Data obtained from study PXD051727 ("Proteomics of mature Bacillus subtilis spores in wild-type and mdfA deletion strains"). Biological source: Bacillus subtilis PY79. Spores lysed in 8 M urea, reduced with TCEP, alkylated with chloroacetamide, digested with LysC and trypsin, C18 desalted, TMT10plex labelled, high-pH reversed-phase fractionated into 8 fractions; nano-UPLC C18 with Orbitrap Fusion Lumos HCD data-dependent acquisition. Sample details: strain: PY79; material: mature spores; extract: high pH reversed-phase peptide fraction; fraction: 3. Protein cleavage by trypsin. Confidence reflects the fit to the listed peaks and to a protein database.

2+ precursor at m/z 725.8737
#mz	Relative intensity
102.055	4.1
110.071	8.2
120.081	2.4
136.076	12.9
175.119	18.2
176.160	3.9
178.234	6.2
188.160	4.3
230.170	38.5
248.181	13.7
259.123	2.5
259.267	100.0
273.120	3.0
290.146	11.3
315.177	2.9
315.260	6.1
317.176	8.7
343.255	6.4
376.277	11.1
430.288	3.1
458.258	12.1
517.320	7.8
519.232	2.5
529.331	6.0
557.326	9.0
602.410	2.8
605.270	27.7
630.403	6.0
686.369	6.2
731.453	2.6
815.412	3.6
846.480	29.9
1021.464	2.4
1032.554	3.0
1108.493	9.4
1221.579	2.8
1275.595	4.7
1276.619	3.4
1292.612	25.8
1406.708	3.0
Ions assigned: imm(E) at 102.055; y1 at 175.119; whole tag at 230.170; y2-17 at 273.120; y2 at 290.146; a1 at 315.260; b1 at 343.255; b2 at 430.288; b3 at 517.320; a4 at 602.410; y4 at 605.270; b4 at 630.403; b5 at 731.453; b6 at 846.480; y8 at 1021.464; b7 at 1032.554; y9 at 1108.493; b9 at 1276.619
First choice: (+229.16)-LSSITDWEDR (prob. 99%)
Modified residues: a TMT 6/10/11-plex tag on the N-terminus; Error: +1.8 ppm; Intensity explained: 42%; Bonds covered: 9 of 9; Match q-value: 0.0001; Protein: Beta-ketoacyl-[acyl-carrier-protein] synthase III 1 (fabHA, O34746); Protein positions: 142-151; Neutral mass: 1449.733 Da